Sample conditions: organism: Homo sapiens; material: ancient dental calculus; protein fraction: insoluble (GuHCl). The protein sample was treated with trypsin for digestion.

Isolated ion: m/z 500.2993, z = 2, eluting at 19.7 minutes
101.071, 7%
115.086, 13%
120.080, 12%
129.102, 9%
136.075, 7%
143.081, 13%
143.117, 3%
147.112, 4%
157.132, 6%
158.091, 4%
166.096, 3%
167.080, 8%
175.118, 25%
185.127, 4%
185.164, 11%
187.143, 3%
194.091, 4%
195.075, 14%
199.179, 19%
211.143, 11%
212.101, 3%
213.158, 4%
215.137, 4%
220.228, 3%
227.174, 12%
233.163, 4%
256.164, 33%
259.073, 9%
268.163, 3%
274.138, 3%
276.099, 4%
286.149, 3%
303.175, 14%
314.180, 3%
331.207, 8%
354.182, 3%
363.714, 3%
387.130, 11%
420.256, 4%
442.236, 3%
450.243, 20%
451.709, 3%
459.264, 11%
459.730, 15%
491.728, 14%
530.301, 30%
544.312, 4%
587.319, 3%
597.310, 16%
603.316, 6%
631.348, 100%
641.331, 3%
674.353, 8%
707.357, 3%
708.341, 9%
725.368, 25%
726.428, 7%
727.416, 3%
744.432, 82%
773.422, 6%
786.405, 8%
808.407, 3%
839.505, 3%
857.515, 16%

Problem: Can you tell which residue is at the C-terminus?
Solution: Arginine, i.e. R.

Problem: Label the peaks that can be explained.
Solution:
mz,ion
101.071,Q immonium
115.086,a2
143.081,b2
157.132,AI-28 internal
158.091,y1-17
175.118,y1
185.127,AI internal
187.143,LT-28 internal
199.179,IL-28 internal
215.137,LT internal
227.174,IL internal
256.164,b3
314.180,y3-17
331.207,y3
363.714,y7-18^2
420.256,y8-18^2
442.236,y4-17
459.264,y4
530.301,y5
631.348,y6
744.432,y7
839.505,y8-18
857.515,y8

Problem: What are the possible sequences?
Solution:
- AAILTAQGVR | 99%

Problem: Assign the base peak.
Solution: Identity of m/z 631.348: y6 - the last 6 residues (TAQGVR), charge 1+.

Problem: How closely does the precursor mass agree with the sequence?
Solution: That is an error of -3.2 ppm, since the calculated m/z is 500.3009.

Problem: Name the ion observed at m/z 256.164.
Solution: The peak at m/z 256.164 comes from b3, that is, the first 3 residues (AAI), charge 1+.